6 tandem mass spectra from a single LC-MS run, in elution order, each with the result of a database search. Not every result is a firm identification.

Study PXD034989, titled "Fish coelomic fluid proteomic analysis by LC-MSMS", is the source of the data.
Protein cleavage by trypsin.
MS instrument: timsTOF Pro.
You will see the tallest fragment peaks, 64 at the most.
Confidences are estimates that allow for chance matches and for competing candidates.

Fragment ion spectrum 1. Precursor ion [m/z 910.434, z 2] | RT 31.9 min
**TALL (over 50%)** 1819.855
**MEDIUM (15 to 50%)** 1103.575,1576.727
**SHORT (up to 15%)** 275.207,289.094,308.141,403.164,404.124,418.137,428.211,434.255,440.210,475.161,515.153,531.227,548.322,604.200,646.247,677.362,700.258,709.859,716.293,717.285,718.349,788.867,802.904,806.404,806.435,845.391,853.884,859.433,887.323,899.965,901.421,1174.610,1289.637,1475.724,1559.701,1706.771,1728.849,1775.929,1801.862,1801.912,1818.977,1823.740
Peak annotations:
y2	275.207
b3	403.164
int C[Carbamidomethyl]QD	404.124
int EC[Carbamidomethyl]Q	418.137
int C[Carbamidomethyl]QDA	475.161
b4	531.227
y4	548.322
b5	646.247
y5	677.362
b6-NH3	700.258
int PTVEEC[Carbamidomethyl]	716.293
b6	717.285
y6	806.404
y14++	853.884
precursor-H2O++	901.421
y9	1103.575
y10	1174.610
y11	1289.637
y14	1706.771
precursor	1819.855
Peptide matches:
- IEC[Carbamidomethyl]QDAPTVEEC[Carbamidomethyl]IKK (high, 99%)
Chemical formula: C75H126N20O28S2 | Bonds covered: 9 of 14

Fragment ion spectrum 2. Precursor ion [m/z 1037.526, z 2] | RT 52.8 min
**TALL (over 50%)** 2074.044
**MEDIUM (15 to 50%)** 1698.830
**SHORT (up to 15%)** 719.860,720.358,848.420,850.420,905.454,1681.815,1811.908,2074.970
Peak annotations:
y13++	719.860
y13++ iso1	720.358
b7	848.420
b8	905.454
y15-NH3	1681.815
y15	1698.830
y16	1811.908
precursor	2074.044
Peptide matches:
- YVIPYPDGPTDQKNEPLK (fairly high, 90%)
Chemical formula: C95H144N22O30 | Bonds covered: 5 of 17 | From protein: Alpha-2-macroglobulin-like (LOC115206174, A0A673Y1I8) | Protein positions: 664-681

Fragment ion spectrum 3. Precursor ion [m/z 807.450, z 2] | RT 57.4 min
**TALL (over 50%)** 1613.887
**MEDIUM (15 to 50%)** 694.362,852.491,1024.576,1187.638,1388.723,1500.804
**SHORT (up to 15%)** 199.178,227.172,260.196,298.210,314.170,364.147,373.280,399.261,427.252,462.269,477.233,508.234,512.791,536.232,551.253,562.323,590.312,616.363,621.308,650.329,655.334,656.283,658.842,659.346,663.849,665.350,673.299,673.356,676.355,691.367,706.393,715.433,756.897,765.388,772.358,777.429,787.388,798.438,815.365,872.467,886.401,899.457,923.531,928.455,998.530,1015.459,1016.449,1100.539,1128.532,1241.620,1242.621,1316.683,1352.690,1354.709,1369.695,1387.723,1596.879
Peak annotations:
a2	199.178
b2	227.172
y2	260.196
b3	298.210
int IAE	314.170
int AEY	364.147
y3	373.280
a4	399.261
b4	427.252
y8++	462.269
int IAEY	477.233
y9++	512.791
a5	562.323
b5	590.312
y5	616.363
b11++	621.308
y11-NH3++	650.329
y11++	658.842
y11++ iso1	659.346
b6-H2O	673.356
b6	691.367
y12++	694.362
y6	715.433
precursor-H2O++	798.438
y7	852.491
b8	899.457
y8	923.531
b9	998.530
y9	1024.576
y10	1187.638
b11	1241.620
y11	1316.683
b12	1354.709
y12-H2O	1369.695
y12	1387.723
y13	1500.804
precursor	1613.887
Peptide matches:
- IIAEYTAHVNELIK (high, 99%)
Chemical formula: C74H120N18O22 | Bonds covered: 11 of 13

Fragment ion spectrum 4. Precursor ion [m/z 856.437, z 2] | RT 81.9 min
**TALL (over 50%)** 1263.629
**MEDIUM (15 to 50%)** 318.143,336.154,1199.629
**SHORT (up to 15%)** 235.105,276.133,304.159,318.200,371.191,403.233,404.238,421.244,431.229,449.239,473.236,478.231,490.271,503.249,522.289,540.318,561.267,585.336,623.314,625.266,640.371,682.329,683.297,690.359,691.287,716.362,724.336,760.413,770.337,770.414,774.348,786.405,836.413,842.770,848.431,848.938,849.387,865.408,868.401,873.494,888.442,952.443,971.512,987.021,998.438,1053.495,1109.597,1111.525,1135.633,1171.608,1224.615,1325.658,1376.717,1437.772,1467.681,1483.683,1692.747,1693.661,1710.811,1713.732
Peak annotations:
b2	235.105
b3-H2O	318.143
b3	336.154
a4	421.244
b4-H2O	431.229
b4	449.239
y4	478.231
y5-CH4SO	561.267
y11-H2O++	623.314
y5	625.266
y6	724.336
b7	760.413
y8-CH4SO	888.442
y8	952.443
y9	1053.495
y11-CH4SO	1199.629
y11	1263.629
y12	1376.717
Peptide matches:
- SFTIPLTDLVM[Oxidation]PSM[Oxidation]K (high, 99%)
Chemical formula: C76H126N16O24S2 | Bonds covered: 8 of 14

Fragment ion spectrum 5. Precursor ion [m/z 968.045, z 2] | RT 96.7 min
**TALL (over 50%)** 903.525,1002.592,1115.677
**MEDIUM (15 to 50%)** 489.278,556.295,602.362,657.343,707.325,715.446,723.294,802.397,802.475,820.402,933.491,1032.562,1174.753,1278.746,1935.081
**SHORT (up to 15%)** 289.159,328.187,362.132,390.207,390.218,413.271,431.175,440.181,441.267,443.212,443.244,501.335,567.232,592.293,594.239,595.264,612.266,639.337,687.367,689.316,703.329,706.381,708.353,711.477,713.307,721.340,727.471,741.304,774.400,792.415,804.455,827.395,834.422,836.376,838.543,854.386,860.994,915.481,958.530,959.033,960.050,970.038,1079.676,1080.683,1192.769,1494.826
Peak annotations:
y2	289.159
b3	328.187
y3	390.207
b4	441.267
y4	489.278
b5	556.295
y5	602.362
b6-H2O	639.337
b6	657.343
y6	715.446
a7	792.415
b7-H2O	802.397
y7	802.475
y14++	804.455
b7	820.402
y15++	860.994
y8	903.525
b8-H2O	915.481
b8	933.491
precursor-H2O++	959.033
y9	1002.592
b9	1032.562
y10	1115.677
y11	1278.746
y13	1494.826
precursor	1935.081
Peptide matches:
- VDLLDTYIVTSIIVTNR (high, 99%)
Chemical formula: C87H147N21O28 | Bonds covered: 14 of 16 | From protein: Si:ch211-215k15.4 (LOC115176720, A0A674DYS2) | Protein positions: 79-95

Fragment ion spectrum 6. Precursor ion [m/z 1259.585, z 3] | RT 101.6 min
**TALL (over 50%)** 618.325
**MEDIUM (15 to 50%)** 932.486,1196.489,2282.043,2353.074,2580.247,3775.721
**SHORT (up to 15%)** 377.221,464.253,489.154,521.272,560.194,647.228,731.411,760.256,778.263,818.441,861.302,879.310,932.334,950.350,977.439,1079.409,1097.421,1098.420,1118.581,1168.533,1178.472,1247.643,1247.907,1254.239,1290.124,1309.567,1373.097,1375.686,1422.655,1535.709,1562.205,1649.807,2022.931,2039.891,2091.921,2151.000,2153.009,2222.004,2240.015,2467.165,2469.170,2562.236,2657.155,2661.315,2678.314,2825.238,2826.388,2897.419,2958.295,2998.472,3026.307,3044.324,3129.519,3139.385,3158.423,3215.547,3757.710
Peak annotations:
y3	377.221
y4	464.253
b5	489.154
y5	521.272
b6	560.194
b7	647.228
b8-H2O	760.256
b8	778.263
b9-H2O	861.302
b9	879.310
b10-H2O	932.334
b10	950.350
b11-H2O	1079.409
b11	1097.421
b11 iso1	1098.420
b12-H2O	1178.472
b12	1196.489
b13	1309.567
b14	1422.655
Peptide matches:
- GSDNDASMTAFVLIAM[Oxidation]QEASSLC[Carbamidomethyl]VQSVNSLP[Oxidation]GSMVK (medium, 75%)
- GSDNDASMTAFVLIAM[Oxidation]QEASSLC[Carbamidomethyl]VQSVNSLPGSM[Oxidation]VK (very low, 10%)
- GSDNDASMTAFVLIAMQEASSLC[Carbamidomethyl]VQSVNSLP[Oxidation]GSM[Oxidation]VK (very low, 5%)
The site of the modification is ambiguous.
From protein: Complement C3 (A0A674B3H0) | Protein positions: 1246-1281